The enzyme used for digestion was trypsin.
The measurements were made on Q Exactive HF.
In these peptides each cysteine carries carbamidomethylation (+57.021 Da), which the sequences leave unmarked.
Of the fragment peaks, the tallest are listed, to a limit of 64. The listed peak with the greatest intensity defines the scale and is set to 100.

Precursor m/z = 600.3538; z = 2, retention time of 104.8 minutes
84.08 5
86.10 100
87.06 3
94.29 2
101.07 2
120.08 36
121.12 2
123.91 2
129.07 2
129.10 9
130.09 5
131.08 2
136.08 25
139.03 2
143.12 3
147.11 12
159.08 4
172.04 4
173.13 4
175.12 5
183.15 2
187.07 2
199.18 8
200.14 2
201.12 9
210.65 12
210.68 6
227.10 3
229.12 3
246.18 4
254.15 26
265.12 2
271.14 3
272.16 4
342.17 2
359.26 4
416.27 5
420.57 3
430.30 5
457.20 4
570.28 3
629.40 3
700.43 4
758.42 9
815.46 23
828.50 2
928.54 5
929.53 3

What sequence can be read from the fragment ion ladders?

Charge 2+ and m/z 600.3538 put the neutral mass of the precursor at 1198.693 Da.

The y ions, taken from the C-terminus, build up from water plus a proton (19.018):
y1 147.11: +128.09 = K
y2 246.18: +99.07 = V
y3 359.26: +113.08 = L/I
y4 430.30: +71.04 = A
y6 629.40: +199.10 = a gap consistent with A + Q
y7 700.43: +71.03 = A
y8 815.46: +115.03 = D
y9 928.54: +113.08 = L/I
From the final y ion to the full peptide (MH+): 271.16 = unidentified residues

b-ion series, N-terminus onward, starting at 1.007 (a proton):
b2 159.08: +158.07 = a gap consistent with A + S, or G + T
b3 272.16: +113.08 = L/I

Sequence with mass gaps: [gap 158.07]LLDA[gap 199.10]ALVK. Mass does not tell L from I, so L stands for either.

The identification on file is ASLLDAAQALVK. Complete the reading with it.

Gap 158.07 -> AS (158.069)
Gap 199.10 -> AQ (199.096)
Whole peptide: calculated 1198.692 Da, measured 1198.693.

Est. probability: 99%
Fragment matches: {"147.11": "y1+", "246.18": "y2+", "359.26": "y3+", "430.30": "y4+", "629.40": "y6+", "700.43": "y7+", "815.46": "y8+", "928.54": "y9+", "159.08": "b2+", "272.16": "b3+", "129.10": "y1-H2O+", "130.09": "y1-NH3+", "254.15": "b3-H2O+", "131.08": "a2+", "173.13": "int. SL-CO", "187.07": "int. DA", "201.12": "int. SL", "229.12": "int. LD", "271.14": "int. AAQ", "342.17": "int. AAQA", "84.08": "immonium K-NH3", "86.10": "immonium L/I", "101.07": "immonium Q", "929.53": "y9+ iso1"}